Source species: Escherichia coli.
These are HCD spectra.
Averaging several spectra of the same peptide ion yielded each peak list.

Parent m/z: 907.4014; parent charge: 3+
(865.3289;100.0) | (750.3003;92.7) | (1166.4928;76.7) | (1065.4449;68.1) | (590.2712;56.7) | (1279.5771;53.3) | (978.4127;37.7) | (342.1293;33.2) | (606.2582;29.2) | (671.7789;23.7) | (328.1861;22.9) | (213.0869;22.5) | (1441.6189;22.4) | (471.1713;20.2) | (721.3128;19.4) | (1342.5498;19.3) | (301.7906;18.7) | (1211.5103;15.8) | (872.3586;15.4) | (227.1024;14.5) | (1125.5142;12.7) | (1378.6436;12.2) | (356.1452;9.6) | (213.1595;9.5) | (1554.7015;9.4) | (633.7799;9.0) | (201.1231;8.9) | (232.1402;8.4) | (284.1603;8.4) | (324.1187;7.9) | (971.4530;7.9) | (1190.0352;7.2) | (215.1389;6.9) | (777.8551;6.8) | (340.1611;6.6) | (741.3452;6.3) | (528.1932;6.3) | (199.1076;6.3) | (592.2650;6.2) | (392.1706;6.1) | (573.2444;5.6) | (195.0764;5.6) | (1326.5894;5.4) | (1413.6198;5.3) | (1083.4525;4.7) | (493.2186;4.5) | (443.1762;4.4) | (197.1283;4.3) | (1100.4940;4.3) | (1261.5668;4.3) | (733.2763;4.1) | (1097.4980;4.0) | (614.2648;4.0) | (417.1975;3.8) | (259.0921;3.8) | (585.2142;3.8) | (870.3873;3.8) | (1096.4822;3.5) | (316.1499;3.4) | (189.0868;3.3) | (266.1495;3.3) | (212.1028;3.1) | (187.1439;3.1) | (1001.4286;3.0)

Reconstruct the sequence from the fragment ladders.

Converting the precursor at m/z 907.4014 (3+) to neutral mass gives 2719.182 Da.

y ladder, read from the C-terminal end, beginning with water plus a proton (19.018):
y2 232.1402: +213.1224 = a gap that may be G + R, or N + V (this step gives no order)
y 392.1706: +160.0304 = a gap that may be C + G (this step gives no order)
y 493.2186: +101.0480 = T
y 590.2712: +97.0526 = P
y 750.3003: +160.0291 = a gap that may be C + G (this step gives no order)
y 865.3289: +115.0286 = D
y 978.4127: +113.0838 = L/I
y 1065.4449: +87.0322 = S
y 1166.4928: +101.0479 = T
y 1279.5771: +113.0843 = L/I
y 1378.6436: +99.0665 = V
From the last y ion up to MH+: 1341.55 = an unread stretch

b ions: N-terminus first, starting mass one proton (1.007):
b2 213.0869: +212.0796 = a gap that may be D + P (this step gives no order)
b3 342.1293: +129.0424 = E
b4 471.1713: +129.0420 = E
b5 528.1932: +57.0219 = G
b6 585.2142: +57.0210 = G
b8 872.3586: +287.1444 = a gap that may be M + R, or T + W (this step gives no order)
b10 1083.4525: +211.0939 = a gap that may be N + P (this step gives no order)
b11 1211.5103: +128.0578 = Q
b12 1342.5498: +131.0395 = M
b13 1441.6189: +99.0691 = V
b14 1554.7015: +113.0826 = L/I

Result: [212.0796]EEGG[287.1444][211.0939]QMVLTSLD[160.0291]PT[160.0304][213.1224], incomplete where a mass is shown. I and L are not distinguished.

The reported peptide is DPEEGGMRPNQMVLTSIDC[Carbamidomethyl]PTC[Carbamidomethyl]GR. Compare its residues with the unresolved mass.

Gap 212.0796 -> DP (212.080)
Gap 287.1444 -> MR (287.142)
Gap 211.0939 -> PN (211.096)
Gap 160.0291 -> C[Carbamidomethyl] (160.031)
Gap 160.0304 -> C[Carbamidomethyl] (160.031)
Gap 213.1224 -> GR (213.123)
Whole peptide: calculated 2719.182 Da, measured 2719.182.

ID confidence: confident, 99%
Peak assignments: 187.1439 (int(LT-CO)), 189.0868 (int(TS)), 195.0764 (b2-H2O), 197.1283 (int(LT-H2O)), 199.1076 (int(PT)), 201.1231 (int(SI)), 212.1028 (int(PN)), 213.0869 (b2), 213.1595 (int(VL)), 215.1389 (int(LT)), 227.1024 (int(PE)), 232.1402 (y2), 259.0921 (int(EE)), 316.1499 (int(SID)), 324.1187 (b3-H2O), 340.1611 (int(PNQ)), 342.1293 (b3), 356.1452 (int(PEE)), 392.1706 (y3), 417.1975 (int(TSID)), 443.1762 (a4), 471.1713 (b4), 493.2186 (y4), 528.1932 (b5), 573.2444 (y5-NH3), 585.2142 (b6), 590.2712 (y5), 606.2582 (b11^2), 671.7789 (b12^2), 721.3128 (b13^2), 733.2763 (y6-NH3), 750.3003 (y6), 777.8551 (b14^2), 865.3289 (y7), 872.3586 (b8), 978.4127 (y8), 1065.4449 (y9), 1083.4525 (b10), 1125.5142 (y20^2), 1166.4928 (y10), 1190.0352 (y21^2), 1211.5103 (b11), 1261.5668 (y11-H2O), 1279.5771 (y11), 1342.5498 (b12), 1378.6436 (y12), 1413.6198 (a13), 1441.6189 (b13), 1554.7015 (b14)